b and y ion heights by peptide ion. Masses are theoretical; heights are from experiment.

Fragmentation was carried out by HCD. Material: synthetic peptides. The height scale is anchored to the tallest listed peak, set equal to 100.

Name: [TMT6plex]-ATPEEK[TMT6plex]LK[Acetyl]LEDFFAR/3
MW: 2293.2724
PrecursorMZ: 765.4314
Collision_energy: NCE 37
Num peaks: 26
175.119 42 y1
246.156 5 y2
301.207 41 b1
393.224 8 y3
402.255 48 b2
540.293 100 y4
557.829 22 b6(2+)
614.371 19 b7(2+)
628.350 10 b4
655.320 17 y5
699.424 37 b8(2+)
755.966 15 b9(2+)
757.393 12 b5
769.451 19 y10(2+)
784.362 9 y6
820.487 12 b10(2+)
833.972 14 y11(2+)
878.001 78 b11(2+)
897.446 18 y7
947.020 44 y13(2+)
951.535 14 b12(2+)
997.543 16 y14(2+)
1025.069 3 b13(2+)
1060.588 15 b14(2+)
1067.552 13 y8
1180.636 9 y9

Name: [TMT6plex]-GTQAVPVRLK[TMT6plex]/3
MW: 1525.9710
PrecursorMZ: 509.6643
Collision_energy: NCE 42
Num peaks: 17
287.192 10 b1
323.234 5 y3(2+)
376.276 48 y1
388.239 13 b2
421.295 13 y5(2+)
470.829 7 y6(2+)
489.360 32 y2
506.347 8 y7(2+)
516.298 66 b3
519.817 21 b8(2+)
570.377 7 y8(2+)
576.359 3 b9(2+)
587.335 100 b4
620.901 10 y9(2+)
841.582 28 y5
940.651 6 y6
1011.688 4 y7

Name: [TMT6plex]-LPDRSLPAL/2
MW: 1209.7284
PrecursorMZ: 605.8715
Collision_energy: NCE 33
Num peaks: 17
132.102 3 y1
203.139 4 y2
300.192 73 y3
343.254 100 b1
356.221 18 b4(2+)
399.737 20 b5(2+)
413.276 4 y4
456.279 32 b6(2+)
504.806 20 b7(2+)
540.324 39 b8(2+)
555.334 42 b3
656.409 43 y6
711.435 2 b4
771.436 1 y7
798.467 1 b5
868.489 90 y8
911.551 10 b6

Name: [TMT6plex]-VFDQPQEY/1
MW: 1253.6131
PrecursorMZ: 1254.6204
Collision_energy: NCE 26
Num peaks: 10
329.239 11 b1
476.307 11 b2
536.235 13 y4
591.334 89 b3
664.294 4 y5
719.393 100 b4
816.445 6 b5
926.389 3 y7
944.504 16 b6
1073.547 39 b7

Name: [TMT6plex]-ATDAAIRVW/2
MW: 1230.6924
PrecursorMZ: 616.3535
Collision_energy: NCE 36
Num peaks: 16
205.097 17 y1
301.207 19 b1
304.166 10 y2
402.255 7 b2
460.267 7 y3
464.774 85 b7(2+)
514.309 14 b8(2+)
517.282 87 b3
573.351 4 y4
588.319 36 b4
644.388 6 y5
659.356 100 b5
715.425 97 y6
772.440 26 b6
830.452 10 y7
931.500 19 y8

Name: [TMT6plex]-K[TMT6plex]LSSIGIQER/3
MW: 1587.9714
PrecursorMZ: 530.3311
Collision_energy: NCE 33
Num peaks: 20
175.119 100 y1
294.218 23 b1(2+)
304.162 3 y2
350.760 20 b2(2+)
394.276 26 b3(2+)
432.220 4 y3
437.792 32 b4(2+)
494.334 22 b5(2+)
522.845 97 b6(2+)
545.304 3 y4
579.387 58 b7(2+)
587.428 2 b1
602.326 20 y5
643.416 47 b8(2+)
707.937 60 b9(2+)
715.410 9 y6
802.442 9 y7
889.474 10 y8
1002.558 6 y9
1157.766 1 b7

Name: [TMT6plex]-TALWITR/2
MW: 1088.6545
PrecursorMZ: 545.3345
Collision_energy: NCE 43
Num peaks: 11
175.119 64 y1
276.167 10 y2
331.218 17 b1
389.251 6 y3
402.255 48 b2
515.339 100 b3
575.330 8 y4
688.414 6 y5
701.418 40 b4
759.451 9 y6
814.502 7 b5

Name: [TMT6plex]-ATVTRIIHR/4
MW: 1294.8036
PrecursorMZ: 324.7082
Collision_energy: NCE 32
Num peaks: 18
156.593 4 y2(2+)
175.119 71 y1
213.135 1 y3(2+)
265.836 1 y6(3+)
269.677 1 y4(2+)
301.207 100 b1
312.178 37 y2
347.727 6 y5(2+)
379.740 34 b5(2+)
398.251 90 y6(2+)
402.255 74 b2
425.262 24 y3
436.282 2 b6(2+)
447.785 26 y7(2+)
498.309 4 y8(2+)
501.323 7 b3
538.346 35 y4
602.371 4 b4

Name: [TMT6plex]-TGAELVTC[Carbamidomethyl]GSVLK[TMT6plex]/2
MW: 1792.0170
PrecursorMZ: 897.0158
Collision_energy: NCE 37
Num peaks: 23
331.218 22 b1
376.276 75 y1
388.239 19 b2
459.276 30 b3
489.360 47 y2
588.319 100 b4
588.428 14 y3
675.460 11 y4
701.403 79 b5
732.482 24 y5
800.472 50 b6
892.512 20 y6
901.519 17 b7
993.560 40 y7
1061.550 6 b8
1092.628 16 y8
1118.571 8 b9
1205.603 17 b10
1304.672 8 b11
1334.755 5 y10
1405.792 2 y11
1417.756 7 b12
1462.814 6 y12